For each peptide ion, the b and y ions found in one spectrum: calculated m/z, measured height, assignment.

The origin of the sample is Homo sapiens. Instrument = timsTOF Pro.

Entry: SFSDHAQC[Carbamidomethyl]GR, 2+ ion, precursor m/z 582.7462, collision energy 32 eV
392.171[1.00] <y3>
574.226[0.84] <b5>
773.321[0.84] <b7>
930.385[0.71] <y8>
591.267[0.65] <y5>
520.230[0.61] <y4>
728.326[0.61] <y6>
843.353[0.59] <y7>

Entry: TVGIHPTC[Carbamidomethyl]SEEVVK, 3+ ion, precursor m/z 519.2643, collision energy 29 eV
1048.498[1.00] <y9>
727.869[0.75] <y13++>
345.250[0.53] <y3>
476.226[0.51] <y8++>
593.282[0.49] <y10++>
678.335[0.44] <y12++>
690.367[0.41] <y6>
603.335[0.41] <y5>
1082.494[0.36] <b10>
524.753[0.33] <y9++>
246.181[0.33] <y2>
649.824[0.30] <y11++>
951.445[0.29] <y8>
953.451[0.26] <b9>
605.341[0.26] <b6>
850.398[0.23] <y7>

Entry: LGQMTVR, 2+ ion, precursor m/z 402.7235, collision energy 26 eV
691.356[1.00] <y6>
630.328[0.54] <b6>
506.276[0.46] <y4>
375.235[0.32] <y3>
634.334[0.12] <y5>

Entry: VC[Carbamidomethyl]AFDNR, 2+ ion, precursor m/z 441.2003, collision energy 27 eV
289.162[1.00] <y2>
622.294[0.88] <y5>
551.257[0.61] <y4>
404.189[0.51] <y3>
782.325[0.46] <y6>
331.143[0.29] <b3>

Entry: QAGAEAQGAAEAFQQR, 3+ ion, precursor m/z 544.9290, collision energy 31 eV
328.162[1.00] <b4>
649.342[0.77] <y5>
849.421[0.74] <y7>
578.305[0.73] <y4>
257.124[0.59] <b3>
977.480[0.46] <y9>
778.384[0.18] <y6>

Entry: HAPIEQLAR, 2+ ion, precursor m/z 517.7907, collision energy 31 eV
826.478[1.00] <y7>
897.515[0.40] <y8>
729.425[0.23] <y6>
616.341[0.20] <y5>
487.299[0.17] <y4>

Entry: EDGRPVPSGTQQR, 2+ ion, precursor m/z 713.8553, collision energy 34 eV
969.511[1.00] <y9>
676.337[0.87] <y6>
773.390[0.78] <y7>
1124.533[0.64] <b11>
1252.592[0.55] <b12>
458.199[0.21] <b4>

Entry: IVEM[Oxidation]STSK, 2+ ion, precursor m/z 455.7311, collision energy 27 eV
569.260[1.00] <y5>
335.193[0.98] <y3>
422.225[0.96] <y4>
797.371[0.92] <y7>
698.303[0.76] <y6>
764.349[0.66] <b7>

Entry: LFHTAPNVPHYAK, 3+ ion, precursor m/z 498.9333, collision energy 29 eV
714.393[1.00] <y6>
615.325[0.82] <y5>
880.468[0.51] <b8>
218.150[0.48] <y2>
518.272[0.47] <y4>
381.213[0.46] <y3>
925.489[0.45] <y8>
398.219[0.44] <b3>
499.266[0.41] <b4>
489.264[0.39] <b9++>
828.436[0.36] <y7>
667.356[0.35] <b6>
1097.574[0.33] <y10>
570.303[0.20] <b5>
781.399[0.19] <b7>

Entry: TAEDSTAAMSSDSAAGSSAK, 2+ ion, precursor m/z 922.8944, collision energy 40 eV
676.278[1.00] <b7>
591.310[0.86] <y7>
747.316[0.65] <b8>
520.273[0.64] <y6>
878.356[0.55] <b9>
417.162[0.52] <b4>
1341.595[0.49] <y15>
1169.510[0.48] <y13>
392.214[0.46] <y4>
605.241[0.44] <b6>
449.235[0.43] <y5>
678.342[0.39] <y8>
1098.473[0.38] <y12>
305.182[0.37] <y3>
880.401[0.36] <y10>
793.369[0.30] <y9>
967.433[0.29] <y11>
504.194[0.23] <b5>
1240.547[0.18] <y14>

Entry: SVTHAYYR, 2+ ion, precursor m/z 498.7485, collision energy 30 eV
572.283[1.00] <y4>
810.389[0.84] <y6>
501.246[0.58] <y3>
709.342[0.38] <y5>
496.251[0.28] <b5>

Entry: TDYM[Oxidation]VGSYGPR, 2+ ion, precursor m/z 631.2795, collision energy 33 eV
636.310[1.00] <y6>
735.378[0.77] <y7>
380.145[0.32] <b3>
579.289[0.32] <y5>
217.082[0.30] <b2>
492.257[0.30] <y4>
329.193[0.24] <y3>
527.181[0.24] <b4>
882.414[0.24] <y8>
1160.504[0.18] <y10>
1045.477[0.16] <y9>
626.249[0.14] <b5>
683.271[0.11] <b6>
272.172[0.04] <y2>

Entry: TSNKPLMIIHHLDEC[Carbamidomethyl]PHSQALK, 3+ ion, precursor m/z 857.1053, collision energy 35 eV
636.848[1.00] <b11++>
1070.046[0.93] <y18++>
780.436[0.84] <y7>
717.843[0.80] <y12++>
303.130[0.65] <b3>
649.314[0.61] <y11++>
885.486[0.61] <b8>
1069.510[0.50] <y9>
750.903[0.43] <b13++>
1434.679[0.40] <y12>
693.390[0.39] <b12++>
895.440[0.39] <b15++>
998.570[0.38] <b9>
1012.496[0.36] <b17++>
964.977[0.33] <y16++>
786.373[0.32] <y13++>
772.402[0.30] <b7>
641.362[0.30] <b6>
528.278[0.27] <b5>
1297.620[0.27] <y11>
1184.536[0.26] <y10>
431.225[0.24] <b4>
1135.629[0.22] <b10>